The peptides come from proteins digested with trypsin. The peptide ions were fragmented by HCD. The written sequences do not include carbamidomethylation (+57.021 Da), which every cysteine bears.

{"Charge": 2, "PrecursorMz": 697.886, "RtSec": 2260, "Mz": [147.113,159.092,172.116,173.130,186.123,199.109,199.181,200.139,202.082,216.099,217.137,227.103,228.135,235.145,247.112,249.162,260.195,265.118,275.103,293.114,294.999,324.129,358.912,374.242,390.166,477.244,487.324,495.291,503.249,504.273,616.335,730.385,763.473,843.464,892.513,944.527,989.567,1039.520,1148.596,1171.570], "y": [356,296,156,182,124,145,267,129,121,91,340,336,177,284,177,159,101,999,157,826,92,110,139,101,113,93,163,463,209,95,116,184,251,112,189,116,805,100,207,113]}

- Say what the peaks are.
  147.113 [y1 +K]; 260.195 [y2 +I]; 374.242 [y3 +N]; 487.324 [y4 +L]; 763.473 [y6 +YL]; 892.513 [y7 +E]; 989.567 [y8 +P]; 495.291 [y8++]; 293.114 [b2 +EY]; 503.249 [b4 +IP]; 275.103 [b2-H2O]; 265.118 [a2]; 199.109 [int PE-CO]; 200.139 [int LN-CO]; 227.103 [int PE]; 228.135 [int LN]; 390.166 [int PEY]; 616.335 [int PEYLL]

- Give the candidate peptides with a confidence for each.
  EYIPEYLLNIK
How sure: 99%

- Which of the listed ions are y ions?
  y1, y2, y3, y4, y6, y7 and y8.

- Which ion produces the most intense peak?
  Identity of m/z 265.118: a2 - the first 2 residues (EY), charge 1+, minus CO.